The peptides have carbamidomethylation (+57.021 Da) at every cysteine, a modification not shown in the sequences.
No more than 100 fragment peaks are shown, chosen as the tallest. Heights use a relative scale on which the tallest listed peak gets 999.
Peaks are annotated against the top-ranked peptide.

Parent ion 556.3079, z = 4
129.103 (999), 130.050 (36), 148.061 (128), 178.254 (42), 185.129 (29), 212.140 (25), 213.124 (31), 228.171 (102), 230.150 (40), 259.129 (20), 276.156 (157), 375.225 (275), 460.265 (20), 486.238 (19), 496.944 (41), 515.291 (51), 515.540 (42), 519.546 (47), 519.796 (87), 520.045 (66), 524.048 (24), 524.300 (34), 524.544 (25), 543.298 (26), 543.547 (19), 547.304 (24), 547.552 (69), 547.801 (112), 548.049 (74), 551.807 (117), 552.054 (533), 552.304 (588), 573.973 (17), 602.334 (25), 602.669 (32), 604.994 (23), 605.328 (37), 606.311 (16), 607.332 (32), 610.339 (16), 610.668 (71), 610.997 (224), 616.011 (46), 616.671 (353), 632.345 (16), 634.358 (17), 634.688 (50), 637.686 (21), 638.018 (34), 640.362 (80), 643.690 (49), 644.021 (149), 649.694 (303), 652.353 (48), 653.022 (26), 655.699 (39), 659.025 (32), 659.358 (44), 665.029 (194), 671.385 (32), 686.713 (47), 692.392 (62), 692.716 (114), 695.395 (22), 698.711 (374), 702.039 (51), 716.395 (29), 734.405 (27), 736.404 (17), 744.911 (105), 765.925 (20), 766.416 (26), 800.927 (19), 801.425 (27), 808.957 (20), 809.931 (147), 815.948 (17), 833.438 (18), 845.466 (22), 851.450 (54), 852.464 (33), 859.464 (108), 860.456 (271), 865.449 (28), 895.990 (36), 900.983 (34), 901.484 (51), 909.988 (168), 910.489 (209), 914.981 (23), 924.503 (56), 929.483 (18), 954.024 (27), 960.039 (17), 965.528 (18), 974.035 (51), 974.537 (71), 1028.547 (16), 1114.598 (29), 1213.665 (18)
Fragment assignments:
148.061 y1 +E
276.156 y2 +K
375.225 y3 +V
833.438 y8
652.353 y12²⁺
716.395 y13²⁺ +K
744.911 y14²⁺ +G
496.944 y14³⁺
808.957 y15²⁺ +K
602.334 y17³⁺ +TS
665.029 y19³⁺ +ST
698.711 y20³⁺ +T
230.150 b2 +KT
606.311 b6
734.405 b7 +K
460.265 b9²⁺ +GK
695.395 b13²⁺
924.503 b18²⁺
616.671 b18³⁺
974.035 b19²⁺ +V
649.694 b19³⁺
692.392 b20³⁺ +K
130.050 y1-H2O
259.129 y2-NH3
736.404 y14-NH3²⁺
212.140 b2-H2O
213.124 b2-NH3
965.528 b19-NH3²⁺
551.807 precursor-H2O⁴⁺
552.054 precursor-NH3⁴⁺
552.304 precursor-NH3⁴⁺ isotope
602.669 y17³⁺ isotope
974.537 b19²⁺ isotope
Peptide candidates: {"KTSTTSKGKAKRDKASGDVKE": "very high"}
Modified residues: none
Mass error: -0.1 ppm
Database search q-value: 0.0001
From protein: Treacle protein (TCOF1, Q13428)
Location: 1381-1401
Taxon: Homo sapiens
Measured neutral mass: 2221.202 Da
Residues whose order the peaks leave open: S3-T4, T5-S6, A10-D13, K14-D18

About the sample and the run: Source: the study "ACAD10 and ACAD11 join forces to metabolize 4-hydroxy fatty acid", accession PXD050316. Sample: Homo sapiens. Conditions of this sample: material: cell lysate affinity pull-down; extract: anti-HA pull-down. Proteins were digested with Glu-C. Peptides were fragmented with HCD and the spectra were recorded on Orbitrap Fusion Lumos.